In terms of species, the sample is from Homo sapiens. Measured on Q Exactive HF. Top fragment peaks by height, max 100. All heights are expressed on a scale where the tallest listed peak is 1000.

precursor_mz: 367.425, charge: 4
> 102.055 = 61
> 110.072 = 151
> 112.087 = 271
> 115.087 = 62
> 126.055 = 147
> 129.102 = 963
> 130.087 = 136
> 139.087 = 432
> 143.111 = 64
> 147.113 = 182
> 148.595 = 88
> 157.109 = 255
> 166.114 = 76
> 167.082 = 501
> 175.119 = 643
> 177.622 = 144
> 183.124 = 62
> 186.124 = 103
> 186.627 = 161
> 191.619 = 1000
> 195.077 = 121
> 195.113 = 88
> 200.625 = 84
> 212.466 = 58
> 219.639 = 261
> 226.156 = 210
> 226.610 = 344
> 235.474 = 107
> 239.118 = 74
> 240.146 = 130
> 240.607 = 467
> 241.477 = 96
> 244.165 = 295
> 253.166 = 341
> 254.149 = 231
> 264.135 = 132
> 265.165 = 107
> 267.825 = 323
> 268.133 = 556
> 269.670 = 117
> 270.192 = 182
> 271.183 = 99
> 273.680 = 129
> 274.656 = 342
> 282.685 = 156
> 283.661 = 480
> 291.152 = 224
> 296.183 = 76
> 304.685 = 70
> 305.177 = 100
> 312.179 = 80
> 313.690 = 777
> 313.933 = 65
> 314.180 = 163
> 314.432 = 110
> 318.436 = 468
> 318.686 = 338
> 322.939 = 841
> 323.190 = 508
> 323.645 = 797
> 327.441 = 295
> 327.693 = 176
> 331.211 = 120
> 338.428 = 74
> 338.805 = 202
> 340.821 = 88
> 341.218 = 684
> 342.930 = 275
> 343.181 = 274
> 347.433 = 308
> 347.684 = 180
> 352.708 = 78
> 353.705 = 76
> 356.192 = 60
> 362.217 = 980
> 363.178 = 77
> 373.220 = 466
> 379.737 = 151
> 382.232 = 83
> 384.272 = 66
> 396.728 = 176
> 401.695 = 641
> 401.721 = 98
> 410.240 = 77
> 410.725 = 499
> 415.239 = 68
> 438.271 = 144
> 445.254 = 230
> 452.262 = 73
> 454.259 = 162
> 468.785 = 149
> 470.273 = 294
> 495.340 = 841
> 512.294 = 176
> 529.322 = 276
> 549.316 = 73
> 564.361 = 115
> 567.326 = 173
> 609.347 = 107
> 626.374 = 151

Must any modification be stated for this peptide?
Yes, namely phosphorylation on S3 and phosphorylation on S5.

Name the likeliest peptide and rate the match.
RRS(ph)PS(ph)PPPTRR (0.99)

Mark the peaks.
- 112.09: imm(R-NH3)
- 148.60: b2-NH3^2+
- 157.11: b2^2+
- 166.11: y2^2+
- 175.12: y1
- 191.62: b3-H3PO4^2+
- 240.15: b4-H3PO4^2+
- 240.61: b3^2+
- 265.17: y4^2+
- 296.18: b2-NH3
- 304.69: y5-H2O^2+
- 305.18: y5-NH3^2+
- 313.69: y5^2+
- 323.65: b5-H3PO4^2+
- 342.93: parent-H3PO4^4+
- 343.18: parent-H3PO4^4+ isotope
- 353.71: y6-NH3^2+
- 362.22: y6^2+
- 382.23: b3-H3PO4
- 396.73: y7-H3PO4^2+
- 415.24: y3-NH3
- 445.25: y8-H3PO4^2+
- 452.26: int PPTR
- 512.29: y4-NH3
- 529.32: y4
- 549.32: int PPPTR
- 609.35: y5-NH3
- 626.37: y5

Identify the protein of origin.
Serine/arginine repetitive matrix protein 1 (SRRM1, Q8IYB3), residues 547 to 557.

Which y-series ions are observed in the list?
y1, y2, y4, y5 and y6.